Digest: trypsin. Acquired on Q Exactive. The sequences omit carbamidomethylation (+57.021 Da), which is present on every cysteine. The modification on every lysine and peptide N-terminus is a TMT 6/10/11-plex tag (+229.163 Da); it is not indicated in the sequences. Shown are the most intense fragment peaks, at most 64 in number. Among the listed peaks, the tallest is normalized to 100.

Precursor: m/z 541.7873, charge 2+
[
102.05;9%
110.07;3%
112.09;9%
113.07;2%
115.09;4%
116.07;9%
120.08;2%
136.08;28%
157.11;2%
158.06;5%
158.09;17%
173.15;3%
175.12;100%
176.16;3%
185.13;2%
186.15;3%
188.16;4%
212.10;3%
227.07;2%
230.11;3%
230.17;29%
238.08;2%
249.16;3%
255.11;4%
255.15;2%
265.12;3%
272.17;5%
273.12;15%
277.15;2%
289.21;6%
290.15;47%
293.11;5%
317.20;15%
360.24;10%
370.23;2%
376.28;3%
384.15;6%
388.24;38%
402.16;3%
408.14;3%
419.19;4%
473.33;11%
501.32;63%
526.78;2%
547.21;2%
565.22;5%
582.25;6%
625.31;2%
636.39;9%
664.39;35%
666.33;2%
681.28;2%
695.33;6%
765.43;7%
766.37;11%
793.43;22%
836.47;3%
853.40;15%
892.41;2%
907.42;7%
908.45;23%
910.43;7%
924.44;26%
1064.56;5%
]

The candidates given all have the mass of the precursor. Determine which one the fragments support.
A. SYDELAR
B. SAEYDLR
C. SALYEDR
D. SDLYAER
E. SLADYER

C fits best. How many b and y ions does each candidate match? 4 for A, 6 for B, 12 for C, 4 for D and 6 for E.

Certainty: 0.99
Identified fragments: 175.12 y1+ | 501.32 b3+ | 290.15 y2+ | 388.24 b2+ | 664.39 b4+ | 230.17 tag ion | 136.08 imm. Y | 908.45 b6+ | 793.43 b5+ | 158.09 y1-NH3+ | 317.20 b1+ | 273.12 y2-NH3+ | 473.33 a3+ | 766.37 y6+ | 360.24 a2+ | 636.39 a4+ | 112.09 imm. R-NH3 | 102.05 imm. E | 765.43 a5+ | 695.33 y5+ | 582.25 y4+ | 289.21 a1+ | 565.22 y4-NH3+ | 293.11 YE internal | 419.19 y3+ | 402.16 y3-NH3+ | 408.14 YED internal | 265.12 YE-CO internal | 249.16 LY-CO internal | 277.15 LY internal | 370.23 b2-H2O+ | 157.11 y1-H2O+ | 185.13 AL internal